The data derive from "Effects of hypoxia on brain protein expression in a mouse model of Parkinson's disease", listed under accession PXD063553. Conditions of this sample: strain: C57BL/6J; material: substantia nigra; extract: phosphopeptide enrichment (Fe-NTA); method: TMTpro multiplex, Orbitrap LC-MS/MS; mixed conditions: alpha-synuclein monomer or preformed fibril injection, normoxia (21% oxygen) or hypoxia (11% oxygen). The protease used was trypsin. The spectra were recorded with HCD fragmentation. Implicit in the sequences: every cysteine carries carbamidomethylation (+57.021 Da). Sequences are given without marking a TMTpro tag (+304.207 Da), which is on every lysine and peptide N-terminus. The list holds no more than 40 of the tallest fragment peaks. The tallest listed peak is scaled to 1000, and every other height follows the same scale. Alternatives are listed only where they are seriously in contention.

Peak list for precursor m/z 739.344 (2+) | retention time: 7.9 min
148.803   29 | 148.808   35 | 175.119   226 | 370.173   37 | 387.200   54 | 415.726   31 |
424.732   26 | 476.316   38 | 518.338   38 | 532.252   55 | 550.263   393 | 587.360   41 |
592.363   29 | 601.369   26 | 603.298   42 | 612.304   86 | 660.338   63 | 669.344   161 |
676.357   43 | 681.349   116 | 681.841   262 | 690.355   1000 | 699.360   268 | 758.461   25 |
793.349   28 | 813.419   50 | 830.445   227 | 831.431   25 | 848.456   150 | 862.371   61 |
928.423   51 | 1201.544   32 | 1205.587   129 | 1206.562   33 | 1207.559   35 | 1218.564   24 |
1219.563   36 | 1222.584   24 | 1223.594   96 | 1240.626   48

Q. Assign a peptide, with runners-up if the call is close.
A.
1. GRS(+79.97)QDYPDR (very strong, 99%)

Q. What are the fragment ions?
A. y1 (175.119) | y3-NH3 (370.173) | y3 (387.200) | b5-H3PO4^2+ (415.726) | b2 (518.338) | y4-H2O (532.252) | y4 (550.263) | b3-H3PO4 (587.360) | b8-H3PO4^2+ (603.298) | precursor-H3PO4^2+ (690.355) | y6 (793.349) | b5-H3PO4 (830.445) | y7-H3PO4 (862.371) | b5 (928.423) | b8-H3PO4 (1205.587)

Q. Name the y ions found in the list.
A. y1, y3, y4 and y6.

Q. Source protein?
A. Regulating synaptic membrane exocytosis protein 1 (Rims1, Q99NE5), residues 344 to 352.

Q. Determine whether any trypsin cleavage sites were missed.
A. 1 altogether: after R2.